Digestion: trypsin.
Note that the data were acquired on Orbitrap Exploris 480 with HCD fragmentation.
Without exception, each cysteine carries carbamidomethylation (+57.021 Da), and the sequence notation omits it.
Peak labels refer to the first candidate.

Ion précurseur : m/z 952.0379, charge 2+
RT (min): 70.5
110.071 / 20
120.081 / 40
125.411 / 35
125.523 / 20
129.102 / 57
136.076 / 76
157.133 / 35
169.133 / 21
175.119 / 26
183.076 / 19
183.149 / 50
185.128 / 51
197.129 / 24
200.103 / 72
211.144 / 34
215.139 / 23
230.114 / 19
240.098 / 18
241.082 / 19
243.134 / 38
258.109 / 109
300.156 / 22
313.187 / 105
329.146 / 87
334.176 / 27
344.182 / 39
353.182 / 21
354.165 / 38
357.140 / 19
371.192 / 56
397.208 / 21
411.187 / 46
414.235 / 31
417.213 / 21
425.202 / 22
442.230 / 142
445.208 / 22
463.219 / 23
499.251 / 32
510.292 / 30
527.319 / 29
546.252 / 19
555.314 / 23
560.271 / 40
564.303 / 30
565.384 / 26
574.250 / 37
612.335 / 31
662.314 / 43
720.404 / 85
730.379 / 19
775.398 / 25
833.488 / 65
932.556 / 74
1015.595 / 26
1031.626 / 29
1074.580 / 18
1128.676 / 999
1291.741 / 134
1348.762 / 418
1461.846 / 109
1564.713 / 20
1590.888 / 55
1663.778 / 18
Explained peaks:
m/z 564.303: y5
m/z 720.404: y6 +R
m/z 833.488: y7 +I
m/z 932.556: y8 +V
m/z 1031.626: y9 +V
m/z 1128.676: y10 +P
m/z 1291.741: y11 +Y
m/z 1348.762: y12 +G
m/z 1461.846: y13 +L
m/z 1590.888: y14 +E
m/z 185.128: b2 +IA
m/z 313.187: b3 +Q
m/z 442.230: b4 +E
m/z 555.314: b5 +L
m/z 612.335: b6 +G
m/z 775.398: b7 +Y
m/z 215.139: y2-H2O
m/z 425.202: b4-NH3
m/z 157.133: a2
m/z 414.235: a4
m/z 527.319: a5
m/z 169.133: PV-CO internal
m/z 197.129: PV internal
m/z 200.103: AQ internal
m/z 230.114: QE-CO internal
m/z 240.098: QE-H2O internal
m/z 243.134: EL internal
m/z 258.109: QE internal
m/z 300.156: ELG internal
m/z 329.146: AQE internal
m/z 334.176: LGY internal
m/z 353.182: QEL-H2O internal
m/z 371.192: QEL internal
m/z 417.213: GYPV internal
m/z 463.219: ELGY internal
m/z 565.384: PVVIR internal
m/z 136.076: imm Y
First choice: IAQELGYPVVIRPAYTL (almost certain)
Chemical formula: C90H143N21O24
Calculated mass: 1902.0615 Da
Mass error: -0.1 ppm
Matched intensity: 80%
Backbone bonds with an ion: 11 of 16
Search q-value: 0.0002
Cleavage: one end was not made by the enzyme